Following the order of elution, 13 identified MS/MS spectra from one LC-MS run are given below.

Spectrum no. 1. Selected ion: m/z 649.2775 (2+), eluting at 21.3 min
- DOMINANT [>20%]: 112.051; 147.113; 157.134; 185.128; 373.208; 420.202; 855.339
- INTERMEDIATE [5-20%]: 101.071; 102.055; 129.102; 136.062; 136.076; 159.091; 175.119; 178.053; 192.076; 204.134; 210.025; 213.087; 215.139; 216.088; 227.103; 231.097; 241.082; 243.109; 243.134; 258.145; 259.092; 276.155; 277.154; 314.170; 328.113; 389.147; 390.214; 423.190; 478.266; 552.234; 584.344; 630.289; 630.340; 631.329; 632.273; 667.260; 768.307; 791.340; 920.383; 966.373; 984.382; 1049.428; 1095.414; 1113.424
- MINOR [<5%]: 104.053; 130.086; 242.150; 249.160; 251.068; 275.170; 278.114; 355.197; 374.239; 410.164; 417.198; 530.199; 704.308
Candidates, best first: {"ALEESTDEM(ox)EK": "99%"}
Precursor error: +1.0 ppm | Explained intensity: 56% | Cleavages seen: 9 of 10 | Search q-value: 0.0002 | Precursor neutral mass: 1296.540 Da
Fragment ions: immonium E at 102.055, immonium M at 104.053, y1-18 at 129.102, y1-17 at 130.086, y1 at 147.113, a2 at 157.134, b2 at 185.128, int. LE-28 at 215.139, int. EE-28 at 231.097, int. EE-18 at 241.082, int. LE at 243.134, y2-18 at 258.145, int. EE at 259.092, y2 at 276.155, b3 at 314.170, y3 at 423.190, y4 at 552.234, y5 at 667.260, y6-64 at 704.308, y6 at 768.307, y7-64 at 791.340, y7 at 855.339, y8-64 at 920.383, y8-18 at 966.373, y8 at 984.382, y9-64 at 1049.428, y9-18 at 1095.414, y9 at 1113.424

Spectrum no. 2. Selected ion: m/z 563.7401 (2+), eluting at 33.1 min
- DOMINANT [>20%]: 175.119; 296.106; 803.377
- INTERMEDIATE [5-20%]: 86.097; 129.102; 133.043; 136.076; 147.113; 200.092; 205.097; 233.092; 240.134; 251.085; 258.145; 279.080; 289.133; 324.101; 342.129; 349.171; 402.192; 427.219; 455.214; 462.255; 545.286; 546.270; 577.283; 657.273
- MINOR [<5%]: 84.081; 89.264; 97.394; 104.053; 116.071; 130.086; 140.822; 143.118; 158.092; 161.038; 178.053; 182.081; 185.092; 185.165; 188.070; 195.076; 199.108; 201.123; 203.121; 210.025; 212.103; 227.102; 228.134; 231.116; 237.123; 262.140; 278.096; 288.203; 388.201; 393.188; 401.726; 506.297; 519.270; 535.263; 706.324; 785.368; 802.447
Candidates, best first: {"C(cam)YPEDISDK": "99%"}
Precursor error: +0.7 ppm | Explained intensity: 59% | Cleavages seen: 7 of 8 | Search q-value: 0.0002 | Precursor neutral mass: 1125.466 Da
Fragment ions: immonium K-17 at 84.081, immonium L/I at 86.097, y1-18 at 129.102, y1-17 at 130.086, a1 at 133.043, immonium Y at 136.076, y1 at 147.113, int. PE-28 at 199.108, int. IS at 201.123, int. PE at 227.102, y2 at 262.140, a2 at 296.106, b2 at 324.101, int. PED at 342.129, y3 at 349.171, y7-18^2 at 393.188, y7^2 at 402.192, int. PEDI at 455.214, y4 at 462.255, y5 at 577.283, int. PEDISD at 657.273, y6 at 706.324, y7-18 at 785.368, y7 at 803.377

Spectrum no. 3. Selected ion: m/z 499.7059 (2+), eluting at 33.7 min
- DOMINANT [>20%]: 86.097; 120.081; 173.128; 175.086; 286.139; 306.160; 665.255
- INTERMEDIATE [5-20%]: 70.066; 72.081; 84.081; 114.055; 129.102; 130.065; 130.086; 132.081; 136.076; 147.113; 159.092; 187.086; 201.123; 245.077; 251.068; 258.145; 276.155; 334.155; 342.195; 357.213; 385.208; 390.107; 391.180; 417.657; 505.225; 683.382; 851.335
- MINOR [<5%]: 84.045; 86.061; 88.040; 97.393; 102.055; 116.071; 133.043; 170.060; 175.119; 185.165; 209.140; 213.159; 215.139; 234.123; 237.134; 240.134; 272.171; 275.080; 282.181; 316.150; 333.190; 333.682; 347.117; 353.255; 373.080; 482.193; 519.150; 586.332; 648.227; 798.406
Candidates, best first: {"FWC(cam)NDEK": "99%"}
Precursor error: +0.9 ppm | Explained intensity: 50% | Cleavages seen: 6 of 6 | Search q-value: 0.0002 | Precursor neutral mass: 997.397 Da
Fragment ions: immonium E-18 at 84.045, immonium K-17 at 84.081, immonium D at 88.040, immonium E at 102.055, immonium F at 120.081, y1-18 at 129.102, y1-17 at 130.086, immonium C(cam) at 133.043, y1 at 147.113, immonium W at 159.092, int. DE at 245.077, y2-18 at 258.145, int. C(cam)N at 275.080, y2 at 276.155, a2 at 306.160, b2 at 334.155, int. WC(cam) at 347.117, int. C(cam)ND at 390.107, y3 at 391.180, y6-17^2 at 417.657, y4 at 505.225, int. C(cam)NDE at 519.150, y5-17 at 648.227, y5 at 665.255, y6 at 851.335

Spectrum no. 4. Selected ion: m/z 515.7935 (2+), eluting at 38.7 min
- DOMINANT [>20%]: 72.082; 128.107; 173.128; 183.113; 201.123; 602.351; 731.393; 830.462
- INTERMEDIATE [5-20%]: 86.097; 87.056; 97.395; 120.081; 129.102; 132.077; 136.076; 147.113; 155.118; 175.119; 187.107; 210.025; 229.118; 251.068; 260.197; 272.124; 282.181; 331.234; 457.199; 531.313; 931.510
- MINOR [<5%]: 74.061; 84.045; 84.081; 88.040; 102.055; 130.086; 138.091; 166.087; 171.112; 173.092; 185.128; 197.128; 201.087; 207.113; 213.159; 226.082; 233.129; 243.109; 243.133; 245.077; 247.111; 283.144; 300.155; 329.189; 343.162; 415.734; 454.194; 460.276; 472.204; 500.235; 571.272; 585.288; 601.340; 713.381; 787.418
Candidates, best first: {"VTVEAAEAIK": "99%"}
Precursor error: +1.8 ppm | Explained intensity: 74% | Cleavages seen: 9 of 9 | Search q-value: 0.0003 | Precursor neutral mass: 1029.572 Da
Fragment ions: immonium V at 72.082, immonium T at 74.061, immonium E-18 at 84.045, immonium K-17 at 84.081, immonium L/I at 86.097, immonium E at 102.055, y1-18 at 129.102, y1-17 at 130.086, y1 at 147.113, int. EA-28 at 173.092, a2 at 173.128, b2-18 at 183.113, int. AI at 185.128, int. EA at 201.087, b2 at 201.123, int. VE at 229.118, y2 at 260.197, int. EAA at 272.124, b3-18 at 282.181, int. VEA at 300.155, y3 at 331.234, int. AAEA at 343.162, y8^2 at 415.734, y4 at 460.276, y5 at 531.313, y6 at 602.351, y7-18 at 713.381, y7 at 731.393, y8 at 830.462, y9 at 931.510

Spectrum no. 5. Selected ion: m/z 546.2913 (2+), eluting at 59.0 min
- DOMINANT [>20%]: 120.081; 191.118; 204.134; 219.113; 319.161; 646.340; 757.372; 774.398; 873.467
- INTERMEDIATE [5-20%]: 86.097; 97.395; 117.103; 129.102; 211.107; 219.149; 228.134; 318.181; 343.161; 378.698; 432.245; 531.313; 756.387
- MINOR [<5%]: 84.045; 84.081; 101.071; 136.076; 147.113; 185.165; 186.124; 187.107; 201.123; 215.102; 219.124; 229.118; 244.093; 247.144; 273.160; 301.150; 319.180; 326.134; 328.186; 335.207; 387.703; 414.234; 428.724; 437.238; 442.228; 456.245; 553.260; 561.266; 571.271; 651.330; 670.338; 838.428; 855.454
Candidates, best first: {"AFVQDVLDGK": "99%"}
Precursor error: +2.0 ppm | Explained intensity: 93% | Cleavages seen: 8 of 9 | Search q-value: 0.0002 | Precursor neutral mass: 1090.568 Da
Fragment ions: immonium Q-17 at 84.045, immonium K-17 at 84.081, immonium L/I at 86.097, immonium Q at 101.071, immonium F at 120.081, y1-18 at 129.102, y1 at 147.113, y2-18 at 186.124, y2-17 at 187.107, a2 at 191.118, int. LD-28 at 201.123, y2 at 204.134, int. DV at 215.102, b2 at 219.113, int. FV-28 at 219.149, int. VQ at 228.134, int. LD at 229.118, int. QD at 244.093, int. FV at 247.144, y3-18 at 301.150, b3 at 318.181, y3 at 319.161, int. DVL at 328.186, int. VQD at 343.161, y7-18^2 at 378.698, y7^2 at 387.703, y4-18 at 414.234, y8-17^2 at 428.724, y4 at 432.245, y8^2 at 437.238, int. VQDV at 442.228, int. QDVL at 456.245, y5 at 531.313, b5 at 561.266, y6 at 646.340, b7-17 at 756.387, y7-17 at 757.372, y7 at 774.398, y8-18 at 855.454, y8 at 873.467

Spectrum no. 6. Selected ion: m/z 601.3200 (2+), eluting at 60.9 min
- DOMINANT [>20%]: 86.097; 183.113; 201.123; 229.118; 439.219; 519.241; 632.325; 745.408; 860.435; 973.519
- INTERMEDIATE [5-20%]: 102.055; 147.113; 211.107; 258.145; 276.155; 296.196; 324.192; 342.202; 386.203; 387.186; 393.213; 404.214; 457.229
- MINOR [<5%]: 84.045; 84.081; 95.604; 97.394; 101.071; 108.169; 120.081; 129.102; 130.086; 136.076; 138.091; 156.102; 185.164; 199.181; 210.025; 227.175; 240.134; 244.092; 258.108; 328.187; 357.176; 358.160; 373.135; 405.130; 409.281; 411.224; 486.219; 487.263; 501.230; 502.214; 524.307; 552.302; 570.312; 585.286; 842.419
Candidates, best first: {"EVLDLLDQEK": "99%"}
Precursor error: +1.4 ppm | Explained intensity: 88% | Cleavages seen: 8 of 9 | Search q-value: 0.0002 | Precursor neutral mass: 1200.625 Da
Fragment ions: immonium E-18 at 84.045, immonium K-17 at 84.081, immonium L/I at 86.097, immonium Q at 101.071, a1 at 102.055, y1-18 at 129.102, y1-17 at 130.086, y1 at 147.113, int. LL-28 at 199.181, a2 at 201.123, b2-18 at 211.107, int. LL at 227.175, b2 at 229.118, int. DQ at 244.092, int. QE at 258.108, y2-18 at 258.145, y2 at 276.155, b3-18 at 324.192, int. VLD at 328.187, b3 at 342.202, int. LDQ at 357.176, int. DQE at 373.135, y3-18 at 386.203, y3-17 at 387.186, y3 at 404.214, b4-18 at 439.219, b4 at 457.229, int. LDQE at 486.219, y8^2 at 487.263, y4-18 at 501.230, y4-17 at 502.214, y4 at 519.241, b5-18 at 552.302, b5 at 570.312, y5 at 632.325, y6 at 745.408, y7-18 at 842.419, y7 at 860.435, y8 at 973.519

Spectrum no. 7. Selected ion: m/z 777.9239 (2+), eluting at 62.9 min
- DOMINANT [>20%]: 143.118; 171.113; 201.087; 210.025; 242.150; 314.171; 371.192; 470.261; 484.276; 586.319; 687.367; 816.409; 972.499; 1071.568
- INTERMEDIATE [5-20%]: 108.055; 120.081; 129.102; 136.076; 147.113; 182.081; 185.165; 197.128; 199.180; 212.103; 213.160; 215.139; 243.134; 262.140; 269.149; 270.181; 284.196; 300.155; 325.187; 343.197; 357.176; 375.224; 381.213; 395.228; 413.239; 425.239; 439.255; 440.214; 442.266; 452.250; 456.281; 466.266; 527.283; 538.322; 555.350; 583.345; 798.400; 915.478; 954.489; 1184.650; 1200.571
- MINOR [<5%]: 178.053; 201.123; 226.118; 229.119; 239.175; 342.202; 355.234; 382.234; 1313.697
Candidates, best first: {"GIAEIVGVETPNIDK": "99%"}
Precursor error: +2.0 ppm | Explained intensity: 79% | Cleavages seen: 12 of 14 | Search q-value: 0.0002 | Precursor neutral mass: 1553.833 Da
Fragment ions: y1-18 at 129.102, a2 at 143.118, y1 at 147.113, b2 at 171.113, int. IV-28 at 185.165, int. AE at 201.087, int. VE-28 at 201.123, int. PN at 212.103, int. IV at 213.160, int. EI-28 at 215.139, int. VE at 229.119, b3 at 242.150, int. EI at 243.134, y2 at 262.140, int. IVG at 270.181, int. IAE at 314.171, int. PNI at 325.187, int. EIV at 342.202, a4 at 343.197, b4 at 371.192, y3 at 375.224, int. AEIV at 413.239, int. PNID at 440.214, a5 at 456.281, b5-18 at 466.266, b5 at 484.276, y10-18^2 at 527.283, a6 at 555.350, b6 at 583.345, y5 at 586.319, y6 at 687.367, y7-18 at 798.400, y7 at 816.409, y8 at 915.478, y9-18 at 954.489, y9 at 972.499, y10 at 1071.568, y11 at 1184.650, y12 at 1313.697

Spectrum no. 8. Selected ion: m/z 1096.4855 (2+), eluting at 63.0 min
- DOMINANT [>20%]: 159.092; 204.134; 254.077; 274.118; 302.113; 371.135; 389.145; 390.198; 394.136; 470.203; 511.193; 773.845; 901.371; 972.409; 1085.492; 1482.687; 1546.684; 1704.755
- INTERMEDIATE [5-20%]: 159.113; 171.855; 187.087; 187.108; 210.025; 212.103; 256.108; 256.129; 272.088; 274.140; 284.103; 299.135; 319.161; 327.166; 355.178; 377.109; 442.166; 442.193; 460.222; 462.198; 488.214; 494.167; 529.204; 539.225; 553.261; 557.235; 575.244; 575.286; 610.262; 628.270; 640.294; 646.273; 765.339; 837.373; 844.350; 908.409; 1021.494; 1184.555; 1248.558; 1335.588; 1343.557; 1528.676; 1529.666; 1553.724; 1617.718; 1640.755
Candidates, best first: {"DWSVSAPNSYLAGGM(ox)SYADGK": "99%"}
Precursor error: +1.7 ppm | Explained intensity: 80% | Cleavages seen: 16 of 20 | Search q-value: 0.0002 | Precursor neutral mass: 2190.956 Da
Fragment ions: immonium W at 159.092, y2-17 at 187.108, y2 at 204.134, int. PN at 212.103, int. SAP at 256.129, a2 at 274.118, int. SVS at 274.140, b2-18 at 284.103, int. PNS at 299.135, b2 at 302.113, y3 at 319.161, b3-18 at 371.135, b3 at 389.145, y4 at 390.198, a4 at 460.222, int. PNSY at 462.198, b4-18 at 470.203, b4 at 488.214, y5 at 553.261, b5-18 at 557.235, b5 at 575.244, int. PNSYL at 575.286, b6-18 at 628.270, y6 at 640.294, y15-17^2 at 765.339, y15^2 at 773.845, y9-64 at 837.373, y8 at 844.350, y9 at 901.371, y10-64 at 908.409, y10 at 972.409, y11-64 at 1021.494, y11 at 1085.492, y12-64 at 1184.555, y12 at 1248.558, y13 at 1335.588, y15-64 at 1482.687, y15-18 at 1528.676, y15-17 at 1529.666, y15 at 1546.684, y16-64 at 1553.724, y16 at 1617.718, y17-64 at 1640.755, y17 at 1704.755

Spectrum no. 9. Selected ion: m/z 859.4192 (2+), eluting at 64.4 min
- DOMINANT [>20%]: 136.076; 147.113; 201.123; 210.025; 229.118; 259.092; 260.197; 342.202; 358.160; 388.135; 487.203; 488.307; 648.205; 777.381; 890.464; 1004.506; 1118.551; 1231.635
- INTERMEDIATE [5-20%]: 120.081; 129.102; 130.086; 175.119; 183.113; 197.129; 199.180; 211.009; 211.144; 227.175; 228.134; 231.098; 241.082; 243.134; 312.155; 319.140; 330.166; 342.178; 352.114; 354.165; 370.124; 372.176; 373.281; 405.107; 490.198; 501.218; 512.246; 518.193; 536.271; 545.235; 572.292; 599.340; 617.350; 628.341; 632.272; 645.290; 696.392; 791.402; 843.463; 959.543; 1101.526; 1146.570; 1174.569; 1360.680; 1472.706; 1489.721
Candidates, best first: {"VEEELNNIC(cam)EDIIK": "99%"}
Precursor error: -0.1 ppm | Explained intensity: 75% | Cleavages seen: 12 of 13 | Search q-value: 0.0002 | Precursor neutral mass: 1716.824 Da
Fragment ions: y1-18 at 129.102, y1-17 at 130.086, y1 at 147.113, int. II-28 at 199.180, a2 at 201.123, int. II at 227.175, int. LN at 228.134, b2 at 229.118, int. EE-28 at 231.098, int. EE-18 at 241.082, int. EL at 243.134, int. EE at 259.092, y2 at 260.197, a3 at 330.166, int. LNN at 342.178, int. DII at 342.202, int. EEL-18 at 354.165, b3 at 358.160, int. EEE-18 at 370.124, int. EEL at 372.176, y3 at 373.281, int. EEE at 388.135, int. C(cam)ED at 405.107, b4 at 487.203, y4 at 488.307, int. EEEL at 501.218, int. IC(cam)ED at 518.193, y5-18 at 599.340, y5 at 617.350, y6 at 777.381, y7 at 890.464, y8 at 1004.506, y9-17 at 1101.526, y9 at 1118.551, y10 at 1231.635, y11 at 1360.680, y12-17 at 1472.706, y12 at 1489.721

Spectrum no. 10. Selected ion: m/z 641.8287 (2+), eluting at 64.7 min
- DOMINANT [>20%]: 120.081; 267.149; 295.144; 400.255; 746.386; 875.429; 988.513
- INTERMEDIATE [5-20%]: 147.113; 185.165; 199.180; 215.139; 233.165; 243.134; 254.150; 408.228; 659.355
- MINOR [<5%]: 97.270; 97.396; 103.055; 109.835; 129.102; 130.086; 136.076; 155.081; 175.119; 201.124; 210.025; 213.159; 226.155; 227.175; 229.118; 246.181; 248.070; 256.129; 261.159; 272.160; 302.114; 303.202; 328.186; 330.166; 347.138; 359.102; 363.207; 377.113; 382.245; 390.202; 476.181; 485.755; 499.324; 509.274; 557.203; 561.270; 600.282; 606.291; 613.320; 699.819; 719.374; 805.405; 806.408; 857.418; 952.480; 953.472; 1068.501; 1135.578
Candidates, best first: {"FFLESC(cam)VPGVK": "99%"}
Precursor error: +0.1 ppm | Explained intensity: 89% | Cleavages seen: 10 of 10 | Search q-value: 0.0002 | Precursor neutral mass: 1281.643 Da
Fragment ions: immonium F at 120.081, y1-18 at 129.102, y1-17 at 130.086, y1 at 147.113, int. PG at 155.081, int. LE-28 at 215.139, int. FL-28 at 233.165, int. LE at 243.134, y2 at 246.181, int. SC(cam) at 248.070, int. VPG at 254.150, int. FL at 261.159, a2 at 267.149, b2 at 295.144, y3 at 303.202, int. LES at 330.166, int. SC(cam)V at 347.138, int. ESC(cam)-18 at 359.102, int. ESC(cam) at 377.113, y4-18 at 382.245, int. FLE at 390.202, y4 at 400.255, b3 at 408.228, int. ESC(cam)V at 476.181, y9-18^2 at 485.755, y5 at 499.324, b5-18 at 606.291, y6 at 659.355, y7 at 746.386, y8-18 at 857.418, y8 at 875.429, y9 at 988.513, y10 at 1135.578

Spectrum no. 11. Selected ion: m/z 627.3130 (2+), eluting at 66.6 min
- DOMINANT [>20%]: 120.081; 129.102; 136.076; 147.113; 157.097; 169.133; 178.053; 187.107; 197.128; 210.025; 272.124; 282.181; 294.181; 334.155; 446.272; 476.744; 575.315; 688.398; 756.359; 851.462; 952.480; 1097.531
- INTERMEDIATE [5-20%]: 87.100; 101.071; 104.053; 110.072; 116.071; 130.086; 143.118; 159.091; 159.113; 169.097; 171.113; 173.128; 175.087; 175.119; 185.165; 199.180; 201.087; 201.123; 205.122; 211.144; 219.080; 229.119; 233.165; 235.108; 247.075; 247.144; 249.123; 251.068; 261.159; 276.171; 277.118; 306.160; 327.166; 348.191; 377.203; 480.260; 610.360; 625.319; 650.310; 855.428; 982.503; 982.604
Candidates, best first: {"GVDMYIESLAR": "99%"}
Precursor error: -0.6 ppm | Explained intensity: 34% | Cleavages seen: 7 of 10 | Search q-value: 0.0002 | Precursor neutral mass: 1252.611 Da
Fragment ions: immonium M at 104.053, a2 at 129.102, immonium Y at 136.076, b2 at 157.097, y1 at 175.119, b3 at 272.124, y4 at 446.272, y5 at 575.315, y6 at 688.398, y7 at 851.462, y8 at 982.503, y9 at 1097.531

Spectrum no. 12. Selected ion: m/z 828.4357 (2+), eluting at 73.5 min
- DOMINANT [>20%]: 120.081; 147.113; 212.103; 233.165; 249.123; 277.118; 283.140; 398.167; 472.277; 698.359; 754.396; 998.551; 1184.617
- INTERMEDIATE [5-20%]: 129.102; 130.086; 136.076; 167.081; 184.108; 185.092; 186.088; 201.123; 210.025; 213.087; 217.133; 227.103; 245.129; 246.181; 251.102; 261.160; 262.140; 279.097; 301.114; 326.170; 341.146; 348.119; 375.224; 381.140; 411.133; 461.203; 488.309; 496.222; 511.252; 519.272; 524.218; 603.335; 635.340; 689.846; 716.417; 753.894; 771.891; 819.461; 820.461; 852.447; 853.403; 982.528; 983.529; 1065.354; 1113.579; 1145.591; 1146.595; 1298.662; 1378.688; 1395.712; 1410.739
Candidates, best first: {"IFPNADPNALDLLDK": "99%"}
Precursor error: +0.1 ppm | Explained intensity: 51% | Cleavages seen: 12 of 14 | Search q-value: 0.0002 | Precursor neutral mass: 1654.857 Da
Fragment ions: immonium F at 120.081, y1-18 at 129.102, y1-17 at 130.086, y1 at 147.113, a2 at 233.165, b2 at 261.160, y2 at 262.140, int. PNA at 283.140, int. NAD at 301.114, y3 at 375.224, int. PNAD at 398.167, y4 at 488.309, int. PNALD at 511.252, y5 at 603.335, y13-17^2 at 689.846, y13^2 at 698.359, y6 at 716.417, y14^2 at 771.891, y9 at 998.551, y10 at 1113.579, y11 at 1184.617, y12 at 1298.662, y13-17 at 1378.688, y13 at 1395.712
Probable co-eluting peptide: FEMTYYALYPEVK (2+), giving y2 at 246.181, b2 at 277.118, y4 at 472.277, y5 at 635.340, y7 at 819.461, y8 at 982.528, y9 at 1145.591

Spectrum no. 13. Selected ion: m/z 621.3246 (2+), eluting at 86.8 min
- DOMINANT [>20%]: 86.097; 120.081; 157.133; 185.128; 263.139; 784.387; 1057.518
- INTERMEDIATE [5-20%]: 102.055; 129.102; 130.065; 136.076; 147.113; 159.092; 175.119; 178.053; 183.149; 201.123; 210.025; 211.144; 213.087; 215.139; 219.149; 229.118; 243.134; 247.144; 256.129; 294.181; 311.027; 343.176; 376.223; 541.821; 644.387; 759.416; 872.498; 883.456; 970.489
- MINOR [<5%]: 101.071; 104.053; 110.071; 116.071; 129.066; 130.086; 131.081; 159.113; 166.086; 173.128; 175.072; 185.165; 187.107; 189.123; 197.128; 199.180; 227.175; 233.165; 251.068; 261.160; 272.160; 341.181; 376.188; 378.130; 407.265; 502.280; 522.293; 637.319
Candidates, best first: {"ALSSVFDDLFK": "99%"}
Precursor error: +0.6 ppm | Explained intensity: 58% | Cleavages seen: 9 of 10 | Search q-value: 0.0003 | Precursor neutral mass: 1240.635 Da
Fragment ions: immonium L/I at 86.097, immonium F at 120.081, y1-18 at 129.102, y1-17 at 130.086, y1 at 147.113, a2 at 157.133, int. SV-28 at 159.113, int. LS-28 at 173.128, int. SS at 175.072, b2 at 185.128, int. SV at 187.107, int. LS at 201.123, int. VF-28 at 219.149, int. DL at 229.118, int. LF-28 at 233.165, int. VF at 247.144, int. LF at 261.160, b3 at 272.160, y2 at 294.181, b4-18 at 341.181, int. DLF at 376.188, int. FDD at 378.130, y3 at 407.265, y4 at 522.293, y5 at 637.319, y6 at 784.387, y7 at 883.456, y8 at 970.489, y9 at 1057.518

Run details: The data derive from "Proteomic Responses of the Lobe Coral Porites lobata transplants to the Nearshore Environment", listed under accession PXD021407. The sample is from Porites lobata. Reciprocal transplant experiment with lobe coral colonies from a polluted nearshore site and a less polluted offshore site, testing whether the populations are locally adapted. Fragments of three colonies per population were back- or cross-transplanted for 30 days (4 origin-by-site treatments) and the coral host proteome was compared. Coral host S9 fraction in 6 M urea, centrifuged to remove zooxanthellae; reduced, alkylated, trypsin-digested; nanoLC C18 (5-35% acetonitrile, 90 min) on Q Exactive, top-20 DDA, triplicate injections, QC every 5th injection. Conditions of this sample: material: coral fragment; extract: host S9 post-mitochondrial protein fraction, tryptic digest. Protease used: trypsin. Fragmentation: HCD; instrument: Q Exactive.